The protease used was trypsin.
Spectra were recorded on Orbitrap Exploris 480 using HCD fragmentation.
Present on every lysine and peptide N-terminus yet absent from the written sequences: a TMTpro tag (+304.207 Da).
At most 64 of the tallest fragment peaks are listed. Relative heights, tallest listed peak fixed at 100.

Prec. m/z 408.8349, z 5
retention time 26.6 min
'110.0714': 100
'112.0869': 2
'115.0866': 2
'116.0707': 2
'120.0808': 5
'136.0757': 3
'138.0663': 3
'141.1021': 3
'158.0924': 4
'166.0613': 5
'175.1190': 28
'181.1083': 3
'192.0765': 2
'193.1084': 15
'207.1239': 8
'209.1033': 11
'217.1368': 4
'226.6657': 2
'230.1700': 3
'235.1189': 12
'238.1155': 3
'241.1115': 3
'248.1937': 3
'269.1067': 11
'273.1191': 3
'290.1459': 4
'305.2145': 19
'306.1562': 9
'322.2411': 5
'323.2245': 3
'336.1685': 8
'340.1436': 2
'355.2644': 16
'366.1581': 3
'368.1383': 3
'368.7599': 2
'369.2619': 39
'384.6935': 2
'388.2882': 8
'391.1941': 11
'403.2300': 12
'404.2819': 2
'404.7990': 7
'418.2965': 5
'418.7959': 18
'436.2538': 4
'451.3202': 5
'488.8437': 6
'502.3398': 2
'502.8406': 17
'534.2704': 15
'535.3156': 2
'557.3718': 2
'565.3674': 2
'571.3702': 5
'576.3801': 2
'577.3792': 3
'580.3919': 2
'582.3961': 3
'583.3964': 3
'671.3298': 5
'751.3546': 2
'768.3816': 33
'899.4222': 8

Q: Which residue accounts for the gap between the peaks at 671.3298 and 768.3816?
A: Spacing 97.0518 -> proline (P), residue mass 97.0528.

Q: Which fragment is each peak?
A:
ion	m/z
imm(H)	110.0714
imm(R-NH3)	112.0869
y1-NH3	158.0924
y1	175.1190
AH-CO internal	181.1083
PH-CO internal	207.1239
AH internal	209.1033
PH internal	235.1189
HM-CO internal	241.1115
HM internal	269.1067
y2-NH3	273.1191
y2	290.1459
whole tag	305.2145
PAH internal	306.1562
y5^2+	336.1685
AHM internal	340.1436
HMP internal	366.1581
b1^2+	369.2619
y6^2+	384.6935
y3	403.2300
b2^2+	418.7959
b4^2+	502.8406
y4	534.2704
b5^2+	571.3702
y5	671.3298
y6-NH3	751.3546
y6	768.3816
y7	899.4222

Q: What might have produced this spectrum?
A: KVPAHMPHMIDR
Conf.: confident, 99%